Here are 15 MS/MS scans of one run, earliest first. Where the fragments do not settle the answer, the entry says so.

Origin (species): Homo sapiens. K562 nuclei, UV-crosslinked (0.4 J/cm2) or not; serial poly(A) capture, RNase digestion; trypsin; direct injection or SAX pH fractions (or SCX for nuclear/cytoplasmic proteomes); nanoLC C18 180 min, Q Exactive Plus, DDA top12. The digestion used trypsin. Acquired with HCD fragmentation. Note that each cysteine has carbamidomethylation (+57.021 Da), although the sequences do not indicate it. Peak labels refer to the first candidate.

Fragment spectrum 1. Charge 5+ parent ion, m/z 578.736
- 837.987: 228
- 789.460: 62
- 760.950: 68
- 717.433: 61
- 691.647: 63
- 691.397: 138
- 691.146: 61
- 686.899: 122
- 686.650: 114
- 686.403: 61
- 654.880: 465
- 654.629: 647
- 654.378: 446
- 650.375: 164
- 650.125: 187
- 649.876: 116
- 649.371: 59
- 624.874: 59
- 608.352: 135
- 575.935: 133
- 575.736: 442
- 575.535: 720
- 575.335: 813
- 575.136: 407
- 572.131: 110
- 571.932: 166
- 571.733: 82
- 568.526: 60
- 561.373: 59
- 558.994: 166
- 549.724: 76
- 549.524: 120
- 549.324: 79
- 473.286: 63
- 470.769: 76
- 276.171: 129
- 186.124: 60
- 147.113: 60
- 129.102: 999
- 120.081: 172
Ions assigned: y1 +K (147.113), y5 (561.373), y11++ (624.874), y13++ +GK (717.433), y14++ +S (760.950), y15++ +G (789.460), y16++ +P (837.987), y16+++ (558.994), y27^5 (549.324), b2 +FK (276.171), b9++ (473.286), b12++ +AAQ (608.352), y1-H2O (129.102), b7-NH3 (686.403), precursor-H2O^5 (575.136), precursor-NH3^5 (575.335), immonium F (120.081), y27^5 iso1 (549.524), y27^5 iso2 (549.724), precursor-NH3^5 iso1 (575.535), precursor-NH3^5 iso2 (575.736), precursor-NH3^5 iso3 (575.935)
Proposed peptide: FKGKGKGNKAAQPGSGKGKVQFQGKKTK
Match confidence: high, 90%
Competing matches: n/a
Elemental formula: C128H217N41O35
Taxon: Homo sapiens

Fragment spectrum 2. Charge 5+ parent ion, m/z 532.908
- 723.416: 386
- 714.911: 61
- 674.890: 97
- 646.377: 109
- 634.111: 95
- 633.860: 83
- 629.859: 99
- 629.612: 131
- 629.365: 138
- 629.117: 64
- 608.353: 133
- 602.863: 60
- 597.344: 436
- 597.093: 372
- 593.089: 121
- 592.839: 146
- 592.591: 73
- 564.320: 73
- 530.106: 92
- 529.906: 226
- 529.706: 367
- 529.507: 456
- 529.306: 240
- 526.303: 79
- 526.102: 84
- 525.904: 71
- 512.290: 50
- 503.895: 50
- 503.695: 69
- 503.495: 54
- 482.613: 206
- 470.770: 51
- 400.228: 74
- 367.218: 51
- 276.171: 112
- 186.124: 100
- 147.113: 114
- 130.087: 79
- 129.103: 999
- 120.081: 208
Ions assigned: y1 +K (147.113), y11++ (602.863), y12++ +S (646.377), y13++ +G (674.890), y14++ +P (723.416), y14+++ (482.613), y25^5 (503.495), b2 +FK (276.171), b12++ (608.353), y1-H2O (129.103), y1-NH3 (130.087), b8-H2O++ (400.228), precursor-H2O^5 (529.306), precursor-NH3^5 (529.507), immonium F (120.081), y25^5 iso1 (503.695), y25^5 iso2 (503.895), precursor-NH3^5 iso1 (529.706), precursor-NH3^5 iso2 (529.906), precursor-NH3^5 iso3 (530.106)
Proposed peptide: FKGKGKGNKAAQPGSGKGKVQFQGKK
Match confidence: low, 60%
Competing matches: something else, low, 40%

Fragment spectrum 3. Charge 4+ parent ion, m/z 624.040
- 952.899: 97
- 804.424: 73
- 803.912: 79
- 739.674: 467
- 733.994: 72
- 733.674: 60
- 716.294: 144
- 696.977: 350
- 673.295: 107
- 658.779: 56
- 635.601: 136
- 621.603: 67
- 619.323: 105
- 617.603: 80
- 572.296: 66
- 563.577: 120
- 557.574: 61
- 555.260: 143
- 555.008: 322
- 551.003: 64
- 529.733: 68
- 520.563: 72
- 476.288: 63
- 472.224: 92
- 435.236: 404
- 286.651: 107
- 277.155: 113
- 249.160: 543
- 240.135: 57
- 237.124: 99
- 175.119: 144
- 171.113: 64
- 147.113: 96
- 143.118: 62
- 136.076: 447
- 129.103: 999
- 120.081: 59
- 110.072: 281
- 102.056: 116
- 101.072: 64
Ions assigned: y1 +R (175.119), y3 +PY (435.236), y4 +H (572.296), y4++ (286.651), y8++ (472.224), y9++ +D (529.733), y11++ +EE (658.779), y12++ +D (716.294), y13+++ +K (520.563), y14+++ +E (563.577), y16++ +SE (952.899), y16+++ (635.601), y17+++ +L (673.295), y18+++ +A (696.977), y19+++ +K (739.674), y19++++ (555.008), b2 +YI (277.155), b4 +KA (476.288), a2 (249.160), immonium E (102.056), immonium H (110.072), immonium Y (136.076), y19++++ iso1 (555.260)
Proposed peptide: YIKALSEEKDEEDGENAHPYR
Match confidence: high, 90%
Competing matches: n/a
Elemental formula: C107H161N29O40
Taxon: Homo sapiens

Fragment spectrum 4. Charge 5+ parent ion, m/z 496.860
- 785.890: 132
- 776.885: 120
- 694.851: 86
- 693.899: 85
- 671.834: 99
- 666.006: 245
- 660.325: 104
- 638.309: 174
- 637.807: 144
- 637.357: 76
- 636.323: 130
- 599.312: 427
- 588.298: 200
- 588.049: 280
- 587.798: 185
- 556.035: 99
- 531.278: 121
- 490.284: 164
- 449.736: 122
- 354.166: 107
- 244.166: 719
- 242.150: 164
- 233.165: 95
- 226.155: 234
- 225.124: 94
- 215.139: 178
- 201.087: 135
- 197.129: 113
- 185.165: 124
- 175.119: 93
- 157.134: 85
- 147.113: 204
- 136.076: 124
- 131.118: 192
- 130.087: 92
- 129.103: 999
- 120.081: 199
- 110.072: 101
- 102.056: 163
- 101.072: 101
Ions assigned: y1 +K (147.113), y2 +P (244.166), y5 +SAE (531.278), y6 +E (660.325), y12++ (671.834), y14++ +DL (785.890), y16+++ +PK (599.312), y18+++ +AE (666.006), b2 +IQ (242.150), y1-H2O (129.103), y1-NH3 (130.087), y2-H2O (226.155), y14-H2O++ (776.885), b2-NH3 (225.124), b3-NH3 (354.166), immonium Q (101.072), immonium E (102.056), immonium H (110.072)
Proposed peptide: IQEIAEPKDLSTKTHQESAEPK via the M+1 peak
Match confidence: high, 90%
Competing matches: n/a
Elemental formula: C106H175N29O39
Taxon: Homo sapiens

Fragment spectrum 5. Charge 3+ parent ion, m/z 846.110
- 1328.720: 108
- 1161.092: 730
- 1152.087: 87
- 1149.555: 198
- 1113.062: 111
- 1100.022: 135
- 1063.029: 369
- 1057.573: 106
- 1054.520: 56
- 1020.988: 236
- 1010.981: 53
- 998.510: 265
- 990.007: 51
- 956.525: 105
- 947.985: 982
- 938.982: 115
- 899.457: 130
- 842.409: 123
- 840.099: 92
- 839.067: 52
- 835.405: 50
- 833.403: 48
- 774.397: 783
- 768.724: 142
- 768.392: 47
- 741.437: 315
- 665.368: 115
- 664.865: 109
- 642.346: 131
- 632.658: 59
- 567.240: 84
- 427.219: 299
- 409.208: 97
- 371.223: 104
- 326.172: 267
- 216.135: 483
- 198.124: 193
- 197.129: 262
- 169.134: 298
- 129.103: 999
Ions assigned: y6 (741.437), y6++ (371.223), y8 +SQ (956.525), y9 +T (1057.573), y12 +GTL (1328.720), y12++ (664.865), y16++ (899.457), y17++ +P (947.985), y18++ +T (998.510), y19++ +E (1063.029), y21++ +PV (1161.092), y21+++ (774.397), b2 +SK (216.135), b6 (642.346), y1-H2O (129.103), y17-H2O++ (938.982), y19-NH3++ (1054.520), y21-H2O++ (1152.087), b2-H2O (198.124), precursor-H2O+++ (840.099), PV-CO internal (169.134), PV internal (197.129), PVE internal (326.172), PVET internal (427.219), PPEQN(+0.98) internal (567.240), y12++ iso1 (665.368)
Proposed peptide: SKPVETPPEQN(+0.98)GTLTSQPNNRLK
Match confidence: moderate, 80%
Competing matches: SKPVETPPEQ(+0.98)NGTLTSQPNNRLK, very low, 5%
Taxon: Homo sapiens

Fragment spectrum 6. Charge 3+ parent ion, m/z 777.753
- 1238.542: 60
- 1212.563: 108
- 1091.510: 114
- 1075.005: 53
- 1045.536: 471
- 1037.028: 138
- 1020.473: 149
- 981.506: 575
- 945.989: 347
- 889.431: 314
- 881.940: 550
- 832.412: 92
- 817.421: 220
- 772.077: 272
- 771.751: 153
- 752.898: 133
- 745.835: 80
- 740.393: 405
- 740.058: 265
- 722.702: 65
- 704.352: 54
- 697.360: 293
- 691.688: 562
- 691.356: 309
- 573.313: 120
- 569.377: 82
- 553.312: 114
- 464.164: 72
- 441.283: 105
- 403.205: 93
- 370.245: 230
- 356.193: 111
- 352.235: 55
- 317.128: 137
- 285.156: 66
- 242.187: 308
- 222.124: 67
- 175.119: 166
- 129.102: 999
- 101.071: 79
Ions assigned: y1 +R (175.119), y8++ (553.312), y12++ (752.898), y13++ +E (817.421), y14++ +E (881.940), y15++ +K (945.989), y16++ +A (981.506), y17++ +Q (1045.536), y17+++ (697.360), y18+++ +K (740.058), b2 +LK (242.187), b3 +Q (370.245), b4 +A (441.283), b5 +K (569.377), y17-NH3++ (1037.028), b3-H2O (352.235), precursor-H2O+++ (771.751), precursor-NH3+++ (772.077), immonium Q (101.071), y18+++ iso1 (740.393)
Proposed peptide: LKQAKEEAQAEIEQYRLQR
Match confidence: high, 90%
Competing matches: n/a
Elemental formula: C100H167N31O33
Taxon: Homo sapiens

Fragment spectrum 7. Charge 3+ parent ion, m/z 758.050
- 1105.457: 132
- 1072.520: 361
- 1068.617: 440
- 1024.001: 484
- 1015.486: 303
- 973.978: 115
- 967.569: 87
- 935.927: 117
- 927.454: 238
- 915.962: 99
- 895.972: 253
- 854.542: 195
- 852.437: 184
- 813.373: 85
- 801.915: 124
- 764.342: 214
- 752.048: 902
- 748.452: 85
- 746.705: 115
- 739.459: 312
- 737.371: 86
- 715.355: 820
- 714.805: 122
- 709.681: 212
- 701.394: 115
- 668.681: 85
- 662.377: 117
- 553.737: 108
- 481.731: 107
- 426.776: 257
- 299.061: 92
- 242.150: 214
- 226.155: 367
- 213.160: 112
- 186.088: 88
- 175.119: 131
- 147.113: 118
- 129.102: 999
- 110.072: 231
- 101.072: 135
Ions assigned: y1 +K (147.113), y6 (739.459), y7++ +I (426.776), y8 +D (967.569), y9 +T (1068.617), y17++ (915.962), y19++ +TD (1024.001), y20++ +P (1072.520), y20+++ (715.355), b2 +KP (226.155), b11 (1105.457), b18++ (935.927), y1-H2O (129.102), y19-NH3++ (1015.486), b9-H2O (813.373), precursor-H2O+++ (752.048), LV internal (213.160), immonium H (110.072)
Proposed peptide: KPTDGASSSNCVTDISHLVRK
Match confidence: very high, 99%
Competing matches: n/a
Elemental formula: C93H158N30O34S
Taxon: Homo sapiens

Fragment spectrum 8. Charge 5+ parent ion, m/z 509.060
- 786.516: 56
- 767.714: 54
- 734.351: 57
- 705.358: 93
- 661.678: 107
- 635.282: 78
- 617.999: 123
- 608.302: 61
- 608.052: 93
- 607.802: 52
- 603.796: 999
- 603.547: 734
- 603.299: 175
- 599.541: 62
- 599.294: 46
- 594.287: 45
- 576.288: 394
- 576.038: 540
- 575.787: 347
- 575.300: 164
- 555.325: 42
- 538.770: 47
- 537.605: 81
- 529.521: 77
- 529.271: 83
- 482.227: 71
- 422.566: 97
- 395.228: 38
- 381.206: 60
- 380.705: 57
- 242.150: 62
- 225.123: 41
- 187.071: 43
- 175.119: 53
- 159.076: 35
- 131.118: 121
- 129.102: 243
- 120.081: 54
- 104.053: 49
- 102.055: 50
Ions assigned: y1 +R (175.119), y10+++ (422.566), y13+++ +SEE (537.605), y14+++ +L (575.300), y15+++ +K (617.999), y16+++ +M (661.678), y17+++ +M (705.358), b2 +LQ (242.150), b2-NH3 (225.123), immonium E (102.055), immonium M (104.053)
Proposed peptide: LQGEMMKLSEENRHLRDEGLR
Match confidence: high, 90%
Competing matches: n/a
Elemental formula: C104H177N35O35S2
Taxon: Homo sapiens

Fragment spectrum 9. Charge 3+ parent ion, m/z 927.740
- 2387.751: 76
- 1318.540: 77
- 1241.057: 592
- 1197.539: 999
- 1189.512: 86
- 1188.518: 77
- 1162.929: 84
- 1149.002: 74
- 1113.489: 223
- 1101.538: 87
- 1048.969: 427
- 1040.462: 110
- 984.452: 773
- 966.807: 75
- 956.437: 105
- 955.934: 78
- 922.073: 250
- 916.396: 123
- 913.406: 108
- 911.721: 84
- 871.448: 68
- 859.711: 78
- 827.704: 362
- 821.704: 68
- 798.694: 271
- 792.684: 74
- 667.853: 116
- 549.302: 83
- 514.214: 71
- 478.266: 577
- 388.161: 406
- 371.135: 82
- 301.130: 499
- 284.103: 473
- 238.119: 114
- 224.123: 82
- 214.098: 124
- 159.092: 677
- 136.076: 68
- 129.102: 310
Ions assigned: y4 (478.266), y5 +A (549.302), y8 +NHA (871.448), y17++ (955.934), y18++ +G (984.452), y19++ +E (1048.969), y20++ +E (1113.489), y21++ +A (1149.002), y22++ +P (1197.539), y22+++ (798.694), y23++ +S (1241.057), y23+++ (827.704), b2 +WN (301.130), b3 +S (388.161), y1-H2O (129.102), y19-NH3++ (1040.462), y22-H2O++ (1188.518), b2-NH3 (284.103), b3-NH3 (371.135), precursor-NH3+++ (922.073), immonium W (159.092), y17++ iso1 (956.437)
Proposed peptide: WNSPAEEGSSDCEVFSKNHAAPFSK
Match confidence: high, 90%
Competing matches: n/a
Elemental formula: C120H173N33O42S
Taxon: Homo sapiens

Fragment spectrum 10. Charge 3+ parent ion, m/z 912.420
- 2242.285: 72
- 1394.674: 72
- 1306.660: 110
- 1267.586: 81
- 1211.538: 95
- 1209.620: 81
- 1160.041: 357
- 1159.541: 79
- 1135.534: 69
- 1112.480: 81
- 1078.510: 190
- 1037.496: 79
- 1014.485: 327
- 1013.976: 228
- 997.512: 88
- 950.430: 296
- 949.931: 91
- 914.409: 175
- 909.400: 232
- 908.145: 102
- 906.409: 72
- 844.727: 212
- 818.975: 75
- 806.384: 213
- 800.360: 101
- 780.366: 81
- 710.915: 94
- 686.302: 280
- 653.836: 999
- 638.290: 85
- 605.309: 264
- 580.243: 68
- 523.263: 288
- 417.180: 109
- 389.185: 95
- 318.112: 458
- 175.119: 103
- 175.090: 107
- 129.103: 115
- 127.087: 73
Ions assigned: y1 +R (175.119), y4 +GYQ (523.263), y5 +D (638.290), y7 +AA (780.366), y8 +E (909.400), y9 +K (1037.496), y12++ +SSC (686.302), y14++ +LD (800.360), y16++ +LD (914.409), y17++ +A (949.931), y18++ +K (1013.976), y20++ +YQ (1159.541), y21+++ +V (806.384), y22+++ +D (844.727), b3 +AMD (318.112), b4 +V (417.180), b5 +Y (580.243), b10 (1135.534), a2 (175.090), a4 (389.185), precursor-NH3+++ (906.409), y17++ iso1 (950.430), y18++ iso1 (1014.485), y20++ iso1 (1160.041)
Proposed peptide: AMDVYQKALDLDSSCKEAADGYQR via the M+1 peak
Match confidence: high, 90%
Competing matches: n/a
Elemental formula: C114H180N32O42S2
Taxon: Homo sapiens

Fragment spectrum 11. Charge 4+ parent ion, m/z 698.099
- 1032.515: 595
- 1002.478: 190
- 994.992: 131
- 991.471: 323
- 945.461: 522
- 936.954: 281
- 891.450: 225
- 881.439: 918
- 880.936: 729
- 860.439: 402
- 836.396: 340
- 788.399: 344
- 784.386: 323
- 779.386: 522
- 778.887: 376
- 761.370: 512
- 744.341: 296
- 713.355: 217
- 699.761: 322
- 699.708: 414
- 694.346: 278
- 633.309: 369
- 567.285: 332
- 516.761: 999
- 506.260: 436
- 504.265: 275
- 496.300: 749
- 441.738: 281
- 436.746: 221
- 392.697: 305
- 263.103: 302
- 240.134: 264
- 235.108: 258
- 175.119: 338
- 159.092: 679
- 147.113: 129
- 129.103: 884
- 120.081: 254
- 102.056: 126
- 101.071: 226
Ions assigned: y1 +K (147.113), y4 +DLE (504.265), y5 +E (633.309), y6 +Q (761.370), y7 +V (860.439), y8 +M (991.471), y14++ (880.936), y15++ +E (945.461), y16++ +V (994.992), y1-H2O (129.103), y6-NH3 (744.341), y13-H2O++ (778.887), y13-NH3++ (779.386), y15-NH3++ (936.954), b2-NH3 (240.134), b2-H2O++ (120.081), b6-NH3 (713.355), b7-NH3 (784.386), b7-NH3++ (392.697), b8-H2O++ (441.738), b9-H2O++ (506.260), b15-NH3++ (891.450), a1 (101.071), immonium E (102.056), immonium W (159.092), y14++ iso1 (881.439)
Proposed peptide: QKKESEAVEWQQKAQMVQEDLEK
Match confidence: high, 90%
Competing matches: n/a
Elemental formula: C119H193N33O42S
Taxon: Homo sapiens

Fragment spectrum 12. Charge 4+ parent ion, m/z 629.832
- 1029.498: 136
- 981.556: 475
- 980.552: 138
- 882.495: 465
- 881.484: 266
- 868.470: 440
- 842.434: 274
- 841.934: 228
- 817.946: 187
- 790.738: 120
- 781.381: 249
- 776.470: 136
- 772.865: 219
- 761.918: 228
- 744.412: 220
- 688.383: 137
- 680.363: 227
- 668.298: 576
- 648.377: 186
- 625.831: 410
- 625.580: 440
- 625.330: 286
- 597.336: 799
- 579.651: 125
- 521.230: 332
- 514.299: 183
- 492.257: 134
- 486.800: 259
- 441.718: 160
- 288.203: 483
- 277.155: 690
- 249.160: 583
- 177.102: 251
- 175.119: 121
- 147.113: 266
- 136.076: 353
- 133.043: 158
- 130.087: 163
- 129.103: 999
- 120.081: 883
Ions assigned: y1 +K (147.113), y5 (648.377), y6 +K (776.470), y8++ +PV (486.800), y11++ +EEE (680.363), y12++ +K (744.412), y13++ +F (817.946), y14++ +T (868.470), b4 (521.230), b5 +F (668.298), b6 +I (781.381), b7++ +T (441.718), b8 +F (1029.498), b12++ (772.865), b19+++ (790.738), y1-H2O (129.103), y1-NH3 (130.087), precursor-H2O++++ (625.330), precursor-NH3++++ (625.580), immonium F (120.081), immonium C(cam) (133.043), precursor-NH3++++ iso1 (625.831)
Proposed peptide: RGFCFITFKEEEPVKKIMEK
Match confidence: very high, 99%
Competing matches: n/a
Elemental formula: C115H182N28O31S2
Taxon: Homo sapiens

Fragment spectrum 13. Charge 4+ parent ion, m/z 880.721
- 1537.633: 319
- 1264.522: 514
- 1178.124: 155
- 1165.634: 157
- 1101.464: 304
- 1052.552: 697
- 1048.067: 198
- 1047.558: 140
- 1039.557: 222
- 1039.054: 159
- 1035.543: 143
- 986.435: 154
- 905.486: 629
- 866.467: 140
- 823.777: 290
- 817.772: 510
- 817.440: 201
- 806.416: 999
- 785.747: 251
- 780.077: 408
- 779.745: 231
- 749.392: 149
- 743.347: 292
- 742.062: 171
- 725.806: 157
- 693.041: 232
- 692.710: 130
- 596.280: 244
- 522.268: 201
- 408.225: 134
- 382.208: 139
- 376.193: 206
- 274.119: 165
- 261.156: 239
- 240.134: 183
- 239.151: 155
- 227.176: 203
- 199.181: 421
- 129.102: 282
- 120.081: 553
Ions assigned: y2 +NK (261.156), y3 +F (408.225), y4 +N (522.268), y6 +NL (749.392), y7 +G (806.416), y8 +V (905.486), y9 +F (1052.552), y10 +L (1165.634), b20++ (1047.558), b22++ +FN (1178.124), b22+++ (785.747), y1-H2O (129.102), b2-H2O (239.151), b2-NH3 (240.134), b2-H2O++ (120.081), b4-NH3 (382.208), b20-NH3++ (1039.054), b20-NH3++ iso1 (1039.557), b20++ iso1 (1048.067)
Proposed peptide: QKAAPEAKKQKVEGTEPTTAFNLFVGNLNFNK
Match confidence: high, 90%
Competing matches: n/a
Elemental formula: C158H251N43O48
Taxon: Homo sapiens

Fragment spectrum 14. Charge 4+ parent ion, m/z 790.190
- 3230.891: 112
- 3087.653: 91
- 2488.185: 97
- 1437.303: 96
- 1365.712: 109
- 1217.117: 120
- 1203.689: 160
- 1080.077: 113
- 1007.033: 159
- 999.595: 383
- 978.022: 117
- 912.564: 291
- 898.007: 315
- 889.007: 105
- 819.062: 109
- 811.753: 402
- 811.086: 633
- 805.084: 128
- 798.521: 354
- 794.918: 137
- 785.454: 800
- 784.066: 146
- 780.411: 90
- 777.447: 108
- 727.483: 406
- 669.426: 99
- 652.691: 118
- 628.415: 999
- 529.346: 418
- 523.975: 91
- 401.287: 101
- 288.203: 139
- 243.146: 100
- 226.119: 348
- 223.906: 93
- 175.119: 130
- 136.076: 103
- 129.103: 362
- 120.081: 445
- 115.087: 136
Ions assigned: y1 +R (175.119), y2 +L (288.203), y3 +I (401.287), y4 +Q (529.346), y5 +V (628.415), y6 +V (727.483), y7 +A (798.521), y8 +N (912.564), y9 +S (999.595), y11 +GF (1203.689), y14++ +PQC (794.918), b6 (669.426), b14++ (785.454), b14+++ (523.975), b16++ +PQ (898.007), b17++ +C (978.022), b19++ +GF (1080.077), b22+++ +SNA (811.086), b2-H2O (226.119), b16-H2O++ (889.007), immonium F (120.081)
Proposed peptide: KDKVVVFLKGTPEQPQCGFSNAVVQILR
Match confidence: high, 90%
Competing matches: n/a
Elemental formula: C142H233N39O40S
Taxon: Homo sapiens

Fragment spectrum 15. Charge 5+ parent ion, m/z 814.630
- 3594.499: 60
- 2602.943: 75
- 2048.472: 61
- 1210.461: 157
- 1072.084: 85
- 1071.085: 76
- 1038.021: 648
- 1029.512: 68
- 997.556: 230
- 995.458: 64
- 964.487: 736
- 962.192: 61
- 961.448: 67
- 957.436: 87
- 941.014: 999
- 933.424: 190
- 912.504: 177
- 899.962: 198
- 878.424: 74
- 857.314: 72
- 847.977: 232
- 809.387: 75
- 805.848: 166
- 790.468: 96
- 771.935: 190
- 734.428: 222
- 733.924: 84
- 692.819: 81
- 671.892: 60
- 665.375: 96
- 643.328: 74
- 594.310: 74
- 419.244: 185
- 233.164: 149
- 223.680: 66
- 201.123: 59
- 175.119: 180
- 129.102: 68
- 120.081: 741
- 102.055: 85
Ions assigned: y1 +R (175.119), y12++ (733.924), y13++ +L (790.468), y14++ +D (847.977), y15++ +E (912.504), y16++ +G (941.014), y17++ +L (997.556), y17+++ (665.375), y18++ +F (1071.085), b17++ (899.962), b18++ +E (964.487), b18+++ (643.328), b19++ +F (1038.021), b19-NH3++ (1029.512), SL internal (201.123), immonium E (102.055), immonium F (120.081), y12++ iso1 (734.428)
Proposed peptide: MRQLAQTGSLGRTPETAEFLGEDLLQVEQRLEPAKR via the M+1 peak
Match confidence: high, 90%
Competing matches: n/a
Elemental formula: C174H291N53O57S
Taxon: Homo sapiens